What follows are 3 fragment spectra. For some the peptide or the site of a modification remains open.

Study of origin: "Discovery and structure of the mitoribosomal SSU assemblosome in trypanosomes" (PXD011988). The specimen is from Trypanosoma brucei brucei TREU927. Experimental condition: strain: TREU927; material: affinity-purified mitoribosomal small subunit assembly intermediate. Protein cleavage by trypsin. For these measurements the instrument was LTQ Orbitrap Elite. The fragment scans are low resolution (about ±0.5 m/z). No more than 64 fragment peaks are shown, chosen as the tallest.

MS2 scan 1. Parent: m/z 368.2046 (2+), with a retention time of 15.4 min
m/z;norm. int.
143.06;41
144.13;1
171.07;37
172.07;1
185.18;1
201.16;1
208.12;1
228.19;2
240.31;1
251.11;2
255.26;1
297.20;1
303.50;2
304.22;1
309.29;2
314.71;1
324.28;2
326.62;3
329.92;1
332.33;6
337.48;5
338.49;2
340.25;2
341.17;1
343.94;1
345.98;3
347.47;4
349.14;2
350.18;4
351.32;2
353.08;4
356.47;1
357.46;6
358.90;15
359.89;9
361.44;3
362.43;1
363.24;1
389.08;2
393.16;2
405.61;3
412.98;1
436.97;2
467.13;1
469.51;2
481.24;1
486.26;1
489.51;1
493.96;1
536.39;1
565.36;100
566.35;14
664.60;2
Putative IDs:
1. AVGDVFK	0.65
Identified fragments: y5 565.36, a2 143.06, b2 171.07, prec-H2O++ 358.90, y5 isotope 566.35, y3 393.16

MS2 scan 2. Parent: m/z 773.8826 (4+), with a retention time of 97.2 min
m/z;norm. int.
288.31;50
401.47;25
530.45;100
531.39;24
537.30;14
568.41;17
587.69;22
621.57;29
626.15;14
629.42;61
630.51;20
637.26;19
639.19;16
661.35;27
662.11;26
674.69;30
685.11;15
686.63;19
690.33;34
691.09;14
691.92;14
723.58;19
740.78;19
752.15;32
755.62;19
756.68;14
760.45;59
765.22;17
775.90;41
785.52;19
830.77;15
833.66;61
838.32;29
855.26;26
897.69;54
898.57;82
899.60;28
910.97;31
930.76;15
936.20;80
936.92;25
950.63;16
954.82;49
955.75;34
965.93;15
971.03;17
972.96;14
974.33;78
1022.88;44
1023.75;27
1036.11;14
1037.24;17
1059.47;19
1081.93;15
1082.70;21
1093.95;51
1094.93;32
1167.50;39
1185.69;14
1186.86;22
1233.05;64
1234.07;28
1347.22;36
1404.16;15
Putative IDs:
1. HAIGVNHSTAFWGTGEELYDFMVELLR	0.90
Formula: C141H206N36O41S | Explained intensity: 46%
Identified fragments: y4 530.45, b25+++ 936.20, b22++ 1233.05, b16++ 833.66, y5 629.42, y6 760.45, b20++ 1093.95, y2 288.31, b18++ 954.82, y8 1022.88, b21++ 1167.50, b13++ 690.33, b12++ 661.35, y8 isotope 1023.75, b23+++ 855.26, y3 401.47, y4 isotope 531.39, y5 isotope 630.51, b14++ 740.78, b11++ 568.41, b19++ 1036.11, y9 1185.69

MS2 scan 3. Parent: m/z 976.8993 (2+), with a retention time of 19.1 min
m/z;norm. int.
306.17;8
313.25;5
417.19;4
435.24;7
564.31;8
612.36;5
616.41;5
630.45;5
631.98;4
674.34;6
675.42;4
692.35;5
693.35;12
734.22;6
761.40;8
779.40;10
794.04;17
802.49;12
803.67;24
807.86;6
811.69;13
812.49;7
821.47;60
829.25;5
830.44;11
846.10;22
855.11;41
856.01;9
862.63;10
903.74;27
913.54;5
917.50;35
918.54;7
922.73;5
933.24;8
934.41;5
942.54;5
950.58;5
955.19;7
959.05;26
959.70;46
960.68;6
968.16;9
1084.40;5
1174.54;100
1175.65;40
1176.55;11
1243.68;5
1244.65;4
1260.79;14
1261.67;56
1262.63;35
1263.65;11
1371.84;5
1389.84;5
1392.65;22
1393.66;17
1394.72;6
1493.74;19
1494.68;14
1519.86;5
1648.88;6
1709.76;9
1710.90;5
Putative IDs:
1. FPSQTMSPC(+57.02)SHEEEMR	0.99
Formula: C79H121N23O29S3 | Explained intensity: 61%
Identified fragments: y9 1174.54, y10 1261.67, y14++ 855.11, y9 isotope 1175.65, y10 isotope 1262.63, y7 917.50, y15++ 903.74, y14-H2O++ 846.10, y11 1392.65, y12 1493.74, y11 isotope 1393.66, y12 isotope 1494.68, b11 1260.79, y13++ 811.69, y13-H2O++ 802.49, y5 693.35, y6 830.44, b7 779.40, prec-H2O++ 968.16, y4 564.31, b7-H2O 761.40, y2 306.17, y7 isotope 918.54, y3 435.24, b6-H2O 674.34, b12 1389.84, b6 692.35